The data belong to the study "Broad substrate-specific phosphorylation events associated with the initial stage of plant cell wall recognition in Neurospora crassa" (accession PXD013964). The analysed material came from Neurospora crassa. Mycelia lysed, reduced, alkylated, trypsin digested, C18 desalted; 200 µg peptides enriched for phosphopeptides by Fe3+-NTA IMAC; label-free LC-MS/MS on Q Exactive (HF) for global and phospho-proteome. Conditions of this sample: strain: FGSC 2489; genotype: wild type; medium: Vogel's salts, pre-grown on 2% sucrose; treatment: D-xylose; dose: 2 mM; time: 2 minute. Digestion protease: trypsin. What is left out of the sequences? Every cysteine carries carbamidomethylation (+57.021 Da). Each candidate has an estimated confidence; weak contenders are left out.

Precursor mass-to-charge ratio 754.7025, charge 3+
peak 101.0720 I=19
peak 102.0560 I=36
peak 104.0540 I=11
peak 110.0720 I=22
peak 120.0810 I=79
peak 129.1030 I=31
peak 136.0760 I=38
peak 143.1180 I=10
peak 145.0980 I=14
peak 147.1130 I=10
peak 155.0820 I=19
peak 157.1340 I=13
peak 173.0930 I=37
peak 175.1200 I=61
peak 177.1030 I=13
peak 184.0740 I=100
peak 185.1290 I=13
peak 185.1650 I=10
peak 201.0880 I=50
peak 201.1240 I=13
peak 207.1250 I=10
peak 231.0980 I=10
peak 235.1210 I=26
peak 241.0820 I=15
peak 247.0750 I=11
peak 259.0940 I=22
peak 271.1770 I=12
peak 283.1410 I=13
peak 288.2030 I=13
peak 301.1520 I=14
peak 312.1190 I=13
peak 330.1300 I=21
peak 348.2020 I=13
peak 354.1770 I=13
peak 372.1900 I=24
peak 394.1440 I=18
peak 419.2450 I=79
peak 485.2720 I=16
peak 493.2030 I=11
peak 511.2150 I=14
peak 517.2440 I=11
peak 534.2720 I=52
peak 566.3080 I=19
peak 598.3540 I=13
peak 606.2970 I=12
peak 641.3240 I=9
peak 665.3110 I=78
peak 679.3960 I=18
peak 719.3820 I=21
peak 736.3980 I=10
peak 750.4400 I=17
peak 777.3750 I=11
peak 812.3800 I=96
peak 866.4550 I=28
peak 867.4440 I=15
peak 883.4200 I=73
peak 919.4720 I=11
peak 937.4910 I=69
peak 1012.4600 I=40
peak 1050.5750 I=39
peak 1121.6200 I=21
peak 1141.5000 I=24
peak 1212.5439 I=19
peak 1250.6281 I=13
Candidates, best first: {"ATQAPHLFAIAEEAFMDMLR": "99%"}
Precursor mass error: -5.1 ppm; Explained intensity: 79%; Backbone bonds with an ion: 17 of 19; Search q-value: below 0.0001; Organism: Neurospora crassa; Measured neutral mass: 2261.086 Da; Order taken from the database: A1-T2, P5-H6
Fragment matches:
immonium Q 101.07
immonium E 102.06
immonium M 104.05
immonium H 110.07
immonium F 120.08
a2 145.10
b2-H2O 155.08
int AI-CO 157.13
b2 173.09
y1 175.12
int AI 185.13
int AE 201.09
int PH-CO 207.13
int EE-CO 231.10
int PH 235.12
int EE-H2O 241.08
int MD 247.08
int EE 259.09
y2-NH3 271.18
b3-H2O 283.14
y2 288.20
b3 301.15
int AEE-H2O 312.12
int AEE 330.13
int PHL 348.20
b4-H2O 354.18
b4 372.19
int FMD 394.14
y3 419.25
y4-NH3 517.24
y4 534.27
int PHLFA 566.31
b6 606.30
y5 665.31
int PHLFAI 679.40
b7 719.38
y6 812.38
b8 866.46
y7 883.42
b9-H2O 919.47
b9 937.49
y8 1012.46
b10 1050.58
b11 1121.62
y9 1141.50
y10 1212.54